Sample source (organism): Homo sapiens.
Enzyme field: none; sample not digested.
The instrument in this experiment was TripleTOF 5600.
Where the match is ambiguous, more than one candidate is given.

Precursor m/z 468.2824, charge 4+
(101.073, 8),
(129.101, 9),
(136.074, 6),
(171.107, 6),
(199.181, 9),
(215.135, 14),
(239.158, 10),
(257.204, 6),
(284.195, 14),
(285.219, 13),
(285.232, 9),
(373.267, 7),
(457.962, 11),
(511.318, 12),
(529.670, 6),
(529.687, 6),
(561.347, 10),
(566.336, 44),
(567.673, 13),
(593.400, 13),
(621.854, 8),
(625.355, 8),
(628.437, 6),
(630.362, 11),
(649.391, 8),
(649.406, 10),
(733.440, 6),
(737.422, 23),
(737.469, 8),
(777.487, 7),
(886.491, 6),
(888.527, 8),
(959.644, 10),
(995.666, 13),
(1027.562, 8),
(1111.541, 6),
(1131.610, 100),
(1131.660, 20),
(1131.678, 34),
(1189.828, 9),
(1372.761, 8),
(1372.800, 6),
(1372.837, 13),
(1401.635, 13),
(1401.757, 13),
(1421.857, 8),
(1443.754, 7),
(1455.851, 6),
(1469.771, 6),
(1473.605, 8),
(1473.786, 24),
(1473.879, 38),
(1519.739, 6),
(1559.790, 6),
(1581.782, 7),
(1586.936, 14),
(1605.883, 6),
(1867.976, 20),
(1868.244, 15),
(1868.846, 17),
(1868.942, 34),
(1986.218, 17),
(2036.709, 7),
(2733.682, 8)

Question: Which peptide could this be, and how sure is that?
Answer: GLLLTLQPEQKFQKVK, probability 0.99

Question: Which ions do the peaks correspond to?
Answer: 101.073 imm Q, 129.101 y1-H2O, 171.107 b2, 284.195 b3, 566.336 y9++, 593.400 b6-H2O, 621.854 y10-NH3++, 630.362 y10++, 649.406 y5, 737.422 y12++, 777.487 y6, 888.527 y7-NH3, 1131.660 y9, 1372.800 y11, 1455.851 y12-H2O, 1473.879 y12, 1586.936 y13

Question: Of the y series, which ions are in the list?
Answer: y5, y6, y9, y10, y11, y12 and y13.